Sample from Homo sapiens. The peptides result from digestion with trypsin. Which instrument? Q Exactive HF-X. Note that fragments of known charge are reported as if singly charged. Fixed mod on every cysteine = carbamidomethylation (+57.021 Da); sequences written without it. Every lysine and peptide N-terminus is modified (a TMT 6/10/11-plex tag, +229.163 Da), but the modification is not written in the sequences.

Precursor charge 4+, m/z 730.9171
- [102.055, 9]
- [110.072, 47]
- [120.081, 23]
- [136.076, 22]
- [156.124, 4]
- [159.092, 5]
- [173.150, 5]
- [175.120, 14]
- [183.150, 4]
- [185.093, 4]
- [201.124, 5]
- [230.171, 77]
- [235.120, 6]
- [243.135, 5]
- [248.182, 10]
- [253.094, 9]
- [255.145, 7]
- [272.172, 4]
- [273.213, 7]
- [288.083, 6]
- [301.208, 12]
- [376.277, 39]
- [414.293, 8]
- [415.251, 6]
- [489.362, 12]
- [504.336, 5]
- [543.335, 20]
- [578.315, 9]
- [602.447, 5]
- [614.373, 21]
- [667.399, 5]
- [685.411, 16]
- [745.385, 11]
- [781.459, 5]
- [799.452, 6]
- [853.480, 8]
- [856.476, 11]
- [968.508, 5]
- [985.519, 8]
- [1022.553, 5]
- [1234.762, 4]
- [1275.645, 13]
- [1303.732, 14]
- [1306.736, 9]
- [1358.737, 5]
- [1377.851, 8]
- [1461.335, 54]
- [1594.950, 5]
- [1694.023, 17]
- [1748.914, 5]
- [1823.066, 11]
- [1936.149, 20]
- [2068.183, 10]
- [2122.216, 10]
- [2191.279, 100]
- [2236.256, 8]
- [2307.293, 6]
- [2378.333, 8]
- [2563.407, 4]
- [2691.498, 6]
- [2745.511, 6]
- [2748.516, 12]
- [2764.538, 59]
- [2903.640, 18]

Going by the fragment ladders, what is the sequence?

Precursor: m/z 730.9171; charge: 4+; neutral mass: 2919.639 Da.

y series from the C-terminal end, starting value H2O + H+ (19.018):
y1 376.277: +357.259 = K(+229.16)
y2 504.336: +128.059 = Q
y3 667.399: +163.063 = Y
y4 853.480: +186.081 = W
y5 968.508: +115.028 = D
y? 1594.950: +626.442 = an unassigned stretch
y? 1694.023: +99.073 = V
y? 1823.066: +129.043 = E
y? 1936.149: +113.083 = L/I
y? 2122.216: +186.067 = a gap that could be W, or A + D, or E + G
y? 2236.256: +114.040 = N
y? 2307.293: +71.037 = A
y? 2378.333: +71.040 = A
The whole peptide (MH+) lies 542.31 above the last y ion, matching an unassigned stretch

The b ladder begins at 1.007 (a proton) and is read from the N-terminus:
b1 301.208: +300.201 = A with the terminal +229.16
b2 414.293: +113.085 = L/I
b3 543.335: +129.042 = E
b4 614.373: +71.038 = A
b5 685.411: +71.038 = A
b6 799.452: +114.041 = N
b7 856.476: +57.024 = G
b8 985.519: +129.043 = E
b? 2068.183: +1082.664 = an unassigned stretch

Reading, N- to C-terminus: ALEAANGELEV<626.442>DWYQK (unresolved stretches are given as masses). L = Leu or Ile.

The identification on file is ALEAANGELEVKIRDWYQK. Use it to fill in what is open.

K(tmt)IR accounts for the 626.442 gap (calc. 626.443).
The whole peptide comes to 2919.643 Da, against 2919.639 measured.

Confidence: confident, 99%
Interpreted peaks: {"immonium E": 102.055, "immonium Y": 136.076, "immonium W": 159.092, "tag ion": 230.171, "a1": 273.213, "b1": 301.208, "y1": 376.277, "b2": 414.293, "y2": 504.336, "b3": 543.335, "b4": 614.373, "y3": 667.399, "b5": 685.411, "b6": 799.452, "y4": 853.480, "b7": 856.476, "y5": 968.508, "b8": 985.519, "y8": 1594.950, "y9": 1694.023, "y10": 1823.066, "y11": 1936.149, "b15": 2068.183, "y13": 2122.216, "y14": 2236.256, "y15": 2307.293, "y16": 2378.333}